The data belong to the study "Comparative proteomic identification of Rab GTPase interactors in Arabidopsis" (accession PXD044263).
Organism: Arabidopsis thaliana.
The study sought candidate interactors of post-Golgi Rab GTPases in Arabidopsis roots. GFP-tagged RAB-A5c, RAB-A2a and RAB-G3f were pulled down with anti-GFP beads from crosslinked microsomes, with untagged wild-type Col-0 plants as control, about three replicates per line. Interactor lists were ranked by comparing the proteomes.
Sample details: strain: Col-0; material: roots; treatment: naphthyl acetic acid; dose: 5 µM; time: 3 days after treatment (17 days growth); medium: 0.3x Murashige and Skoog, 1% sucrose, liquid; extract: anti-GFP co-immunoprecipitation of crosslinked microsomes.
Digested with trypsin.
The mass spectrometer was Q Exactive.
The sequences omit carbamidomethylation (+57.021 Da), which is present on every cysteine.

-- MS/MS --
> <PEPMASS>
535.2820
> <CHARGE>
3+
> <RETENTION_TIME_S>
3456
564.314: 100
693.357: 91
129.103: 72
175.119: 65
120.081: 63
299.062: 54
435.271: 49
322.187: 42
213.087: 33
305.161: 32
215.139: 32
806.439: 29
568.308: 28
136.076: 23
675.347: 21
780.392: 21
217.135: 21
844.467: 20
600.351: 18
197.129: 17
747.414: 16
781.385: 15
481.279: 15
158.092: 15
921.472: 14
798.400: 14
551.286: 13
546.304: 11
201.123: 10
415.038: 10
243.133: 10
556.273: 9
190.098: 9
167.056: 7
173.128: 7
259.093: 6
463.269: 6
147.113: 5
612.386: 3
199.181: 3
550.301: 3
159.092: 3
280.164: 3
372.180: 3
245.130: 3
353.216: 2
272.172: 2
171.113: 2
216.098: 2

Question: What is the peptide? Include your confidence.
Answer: ELKQSPDLEEIFR (0.99)

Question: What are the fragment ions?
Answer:
120.081,Imm-F
158.092,y1-NH3
175.119,y1
213.087,internal PD
215.139,a2
216.098,internal QS
243.133,b2
259.093,internal EE
305.161,y2-NH3
322.187,y2
353.216,b3-H2O
435.271,y3
481.279,b4-H2O
546.304,y4-H2O
564.314,y4
568.308,b5-H2O
675.347,y5-H2O
693.357,y5
780.392,b7-H2O
798.400,b7
806.439,y6
921.472,y7

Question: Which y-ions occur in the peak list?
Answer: y1, y2, y3, y4, y5, y6 and y7.

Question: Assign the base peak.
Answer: The peak at m/z 564.314 comes from y4, that is, the last 4 residues (EIFR), charge 1+.

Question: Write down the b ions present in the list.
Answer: b2 and b7.